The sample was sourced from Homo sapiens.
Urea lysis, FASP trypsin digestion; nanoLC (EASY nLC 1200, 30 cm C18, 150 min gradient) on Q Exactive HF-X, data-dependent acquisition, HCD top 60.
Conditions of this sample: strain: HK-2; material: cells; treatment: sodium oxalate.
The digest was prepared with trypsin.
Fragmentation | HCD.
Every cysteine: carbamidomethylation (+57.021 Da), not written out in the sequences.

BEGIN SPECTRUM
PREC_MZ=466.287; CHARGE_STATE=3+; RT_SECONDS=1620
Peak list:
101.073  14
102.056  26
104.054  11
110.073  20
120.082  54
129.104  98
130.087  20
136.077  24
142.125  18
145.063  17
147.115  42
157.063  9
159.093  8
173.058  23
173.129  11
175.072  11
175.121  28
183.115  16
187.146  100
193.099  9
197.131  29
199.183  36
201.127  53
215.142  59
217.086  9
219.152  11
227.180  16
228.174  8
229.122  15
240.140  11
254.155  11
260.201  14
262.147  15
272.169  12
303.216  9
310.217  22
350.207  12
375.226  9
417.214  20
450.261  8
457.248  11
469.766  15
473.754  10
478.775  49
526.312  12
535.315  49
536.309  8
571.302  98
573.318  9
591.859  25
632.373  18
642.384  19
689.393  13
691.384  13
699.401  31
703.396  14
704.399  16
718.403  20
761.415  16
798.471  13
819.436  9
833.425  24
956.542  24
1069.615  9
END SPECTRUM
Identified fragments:
- 175.121: y1 +R
- 571.302: y5
- 699.401: y6 +K
- 350.207: y6++
- 798.471: y7 +V
- 450.261: y8++ +T
- 956.542: y9 +G
- 478.775: y9++
- 1069.615: y10 +L
- 535.315: y10++
- 591.859: y11++ +I
- 642.384: y12++ +T
- 215.142: b2 +IT
- 469.766: y9-H2O++
- 526.312: y10-H2O++
- 197.131: b2-H2O
- 310.217: b3-H2O
- 187.146: a2
- 173.129: TV-CO internal
- 183.115: TV-H2O internal
- 199.183: IL-CO internal
- 201.127: TV internal
- 227.180: IL internal
- 228.174: VK internal
Leading candidate: ITILGTVKPNANR (prob. 99%)
Calculated monoisotopic mass: 1395.8198 Da
Bond coverage: 9 of 12
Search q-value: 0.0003
Neutral mass: 1395.839 Da
Cleavage: one end was not made by the enzyme